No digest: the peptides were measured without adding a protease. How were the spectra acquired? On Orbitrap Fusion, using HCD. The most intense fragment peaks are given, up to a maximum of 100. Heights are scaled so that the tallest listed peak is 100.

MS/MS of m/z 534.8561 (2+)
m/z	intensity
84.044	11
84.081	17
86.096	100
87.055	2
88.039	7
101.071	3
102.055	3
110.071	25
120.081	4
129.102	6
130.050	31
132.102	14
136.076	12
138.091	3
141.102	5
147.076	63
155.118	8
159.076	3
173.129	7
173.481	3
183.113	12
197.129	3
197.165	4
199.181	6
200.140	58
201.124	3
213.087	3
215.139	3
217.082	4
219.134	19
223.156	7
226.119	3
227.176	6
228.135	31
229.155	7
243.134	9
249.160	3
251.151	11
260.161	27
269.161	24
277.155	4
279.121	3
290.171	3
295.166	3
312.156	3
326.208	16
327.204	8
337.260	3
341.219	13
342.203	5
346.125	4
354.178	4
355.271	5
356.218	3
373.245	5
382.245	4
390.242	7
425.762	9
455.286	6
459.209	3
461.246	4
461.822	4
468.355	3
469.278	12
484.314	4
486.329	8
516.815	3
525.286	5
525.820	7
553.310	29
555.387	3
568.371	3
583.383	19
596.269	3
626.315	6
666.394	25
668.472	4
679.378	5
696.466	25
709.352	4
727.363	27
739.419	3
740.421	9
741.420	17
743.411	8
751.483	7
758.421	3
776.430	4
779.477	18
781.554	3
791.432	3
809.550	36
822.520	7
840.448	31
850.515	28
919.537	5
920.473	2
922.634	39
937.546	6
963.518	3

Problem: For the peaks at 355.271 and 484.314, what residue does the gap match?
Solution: The two peaks differ by 129.043; this matches glutamate (E), residue mass 129.043.

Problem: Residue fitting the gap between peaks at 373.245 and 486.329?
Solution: Here the gap is 113.084, a match for leucine or isoleucine (L/I) with its residue mass of 113.084.

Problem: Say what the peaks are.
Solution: 147.076 -> y1 +Q, 260.161 -> y2 +L, 373.245 -> y3 +I, 486.329 -> y4 +I, 355.271 -> b3 +KLL, 484.314 -> b4 +E, 583.383 -> b5 +V, 696.466 -> b6 +I, 809.550 -> b7 +I, 922.634 -> b8 +L, 461.822 -> b8 2+, 130.050 -> y1-NH3, 243.134 -> y2-NH3, 356.218 -> y3-NH3, 568.371 -> y5-NH3, 337.260 -> b3-H2O, 555.387 -> a5, 668.472 -> a6, 781.554 -> a7, 342.203 -> internal LEV, 455.286 -> internal LLEV, 84.044 -> immonium E-H2O, 84.081 -> immonium K-NH3, 86.096 -> immonium L/I, 101.071 -> immonium Q, 102.055 -> immonium E

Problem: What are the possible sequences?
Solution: KLLEVIILQ (prob. 99%)
Likely co-fragmented peptide: NLLTDEIHL [z=2] - 132.102 -> y1, 228.135 -> b2, 269.161 -> y2, 341.219 -> b3, 382.245 -> y3, 626.315 -> y5, 727.363 -> y6, 840.448 -> y7